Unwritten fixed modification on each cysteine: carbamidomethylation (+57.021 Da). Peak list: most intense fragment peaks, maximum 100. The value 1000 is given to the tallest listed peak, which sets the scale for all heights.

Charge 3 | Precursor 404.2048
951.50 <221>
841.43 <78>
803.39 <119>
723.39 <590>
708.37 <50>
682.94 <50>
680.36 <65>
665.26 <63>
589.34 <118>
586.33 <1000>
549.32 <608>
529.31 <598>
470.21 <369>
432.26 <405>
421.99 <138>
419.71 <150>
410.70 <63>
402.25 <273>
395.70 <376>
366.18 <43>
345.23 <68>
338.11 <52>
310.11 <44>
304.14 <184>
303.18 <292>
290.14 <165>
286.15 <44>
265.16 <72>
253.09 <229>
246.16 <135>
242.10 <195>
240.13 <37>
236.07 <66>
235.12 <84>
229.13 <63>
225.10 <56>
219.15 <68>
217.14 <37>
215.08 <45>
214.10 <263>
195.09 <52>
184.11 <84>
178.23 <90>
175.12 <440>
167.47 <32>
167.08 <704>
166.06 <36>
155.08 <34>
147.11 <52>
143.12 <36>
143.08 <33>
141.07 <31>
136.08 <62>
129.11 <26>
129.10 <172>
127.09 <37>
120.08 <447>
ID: QMLDHGPSVAR
Confidence: almost certain, 99%
Molecular formula: C50H83N17O16S; Monoisotopic mass: 1209.5924 Da; Error: +0.1 ppm; Cleavages seen: 9 of 10; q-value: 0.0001; Source protein: Polyhomeotic-proximal chromatin protein-like isoform X1 (LOC113507882, A0A7E5X2I8); Location: 1271-1281; Species: Trichoplusia ni; Neutral mass: 1209.593 Da
Interpreted peaks: 175.12 -> y1, 246.16 -> y2, 345.23 -> y3, 432.26 -> y4, 529.31 -> y5, 265.16 -> y5²⁺, 586.33 -> y6, 723.39 -> y7, 419.71 -> y8²⁺, 951.50 -> y9, 229.13 -> y2-NH3, 410.70 -> y8-H2O²⁺, 242.10 -> b2-H2O, 470.21 -> b4-H2O, 304.14 -> b5-H2O²⁺, 127.09 -> GP-CO internal, 155.08 -> GP internal, 195.09 -> HG internal, 225.10 -> DH-CO internal, 253.09 -> DH internal, 310.11 -> DHG internal, 366.18 -> LDH internal

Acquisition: The study's record names Spodoptera frugiperda and Trichoplusia ni. Proteins were proteolysed with trypsin. Where isotope peaks gave a fragment's charge, it was converted to its singly charged m/z.